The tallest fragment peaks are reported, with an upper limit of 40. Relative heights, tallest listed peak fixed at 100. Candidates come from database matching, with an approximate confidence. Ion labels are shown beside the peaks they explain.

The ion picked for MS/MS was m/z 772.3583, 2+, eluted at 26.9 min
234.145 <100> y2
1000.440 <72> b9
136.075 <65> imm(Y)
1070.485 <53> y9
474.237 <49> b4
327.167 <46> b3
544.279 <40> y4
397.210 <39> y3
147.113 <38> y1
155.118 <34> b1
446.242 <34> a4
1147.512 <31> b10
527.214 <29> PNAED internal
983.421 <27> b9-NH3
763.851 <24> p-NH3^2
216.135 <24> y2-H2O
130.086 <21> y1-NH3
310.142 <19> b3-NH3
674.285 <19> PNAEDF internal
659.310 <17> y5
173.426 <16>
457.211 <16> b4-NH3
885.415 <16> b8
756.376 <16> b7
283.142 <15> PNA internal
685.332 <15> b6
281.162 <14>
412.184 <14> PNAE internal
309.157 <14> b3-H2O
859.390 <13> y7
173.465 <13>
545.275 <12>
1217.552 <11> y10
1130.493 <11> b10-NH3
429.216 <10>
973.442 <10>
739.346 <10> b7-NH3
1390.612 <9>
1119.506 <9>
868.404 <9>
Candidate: (+26)-KGDFPNAEDFYSK
Confidence in the match: good
Lower-ranked matches: none
Modifications: an acetaldehyde adduct on the N-terminus; Precursor error: +1.9 ppm; Backbone bonds with an ion: 10 of 12; Protein's organism: Fusobacterium nucleatum; Measured neutral mass: 1542.702 Da

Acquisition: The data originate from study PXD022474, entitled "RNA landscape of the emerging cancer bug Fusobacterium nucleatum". The sample analysed here came from Fusobacterium nucleatum subsp. nucleatum ATCC 23726. Sample conditions: strain: ATCC 23726. Protease: trypsin. Fragment spectra were generated by HCD and measured on Orbitrap Fusion.